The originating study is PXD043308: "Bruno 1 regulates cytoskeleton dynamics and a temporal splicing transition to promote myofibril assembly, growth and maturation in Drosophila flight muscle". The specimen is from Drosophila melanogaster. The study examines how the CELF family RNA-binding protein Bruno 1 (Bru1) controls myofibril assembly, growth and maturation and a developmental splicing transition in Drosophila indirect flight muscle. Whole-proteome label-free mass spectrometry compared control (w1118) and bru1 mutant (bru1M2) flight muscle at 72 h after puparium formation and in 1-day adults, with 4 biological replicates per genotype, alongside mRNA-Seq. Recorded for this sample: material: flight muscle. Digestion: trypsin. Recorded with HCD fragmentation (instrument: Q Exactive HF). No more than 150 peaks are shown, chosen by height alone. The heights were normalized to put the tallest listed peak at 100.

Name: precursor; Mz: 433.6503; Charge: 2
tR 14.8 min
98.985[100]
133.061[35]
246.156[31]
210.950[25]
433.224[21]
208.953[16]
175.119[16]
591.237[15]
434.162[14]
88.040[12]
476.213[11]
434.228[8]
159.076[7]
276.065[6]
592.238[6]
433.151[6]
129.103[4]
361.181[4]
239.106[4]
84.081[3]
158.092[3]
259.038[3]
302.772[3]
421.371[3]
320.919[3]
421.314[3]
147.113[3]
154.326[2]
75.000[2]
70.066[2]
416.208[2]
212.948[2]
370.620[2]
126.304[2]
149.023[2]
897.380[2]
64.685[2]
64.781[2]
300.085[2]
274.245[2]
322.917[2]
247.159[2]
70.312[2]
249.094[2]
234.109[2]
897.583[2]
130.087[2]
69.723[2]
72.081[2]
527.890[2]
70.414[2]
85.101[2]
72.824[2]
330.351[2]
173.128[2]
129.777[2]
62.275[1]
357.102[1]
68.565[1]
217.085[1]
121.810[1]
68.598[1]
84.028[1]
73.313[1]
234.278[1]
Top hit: DC(+57.02)DDDAR, probability 0.99
Molecular formula: C30H47N11O17S; Monoisotopic mass: 865.2872 Da; Precursor error: -1.3 ppm; Explained intensity: 25%; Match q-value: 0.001; From protein: Proline dehydrogenase 1, mitochondrial (slgA, Q04499); Residues: 558-564; Species: Drosophila melanogaster; Neutral mass: 865.286 Da; Residues whose order the peaks leave open: D1-C2
Assigned peaks: 88.04 a1, 158.09 y1-NH3, 175.12 y1, 246.16 y2, 247.16 y2 isotope, 276.07 b2, 361.18 y3, 476.21 y4, 591.24 y5, 592.24 y5 isotope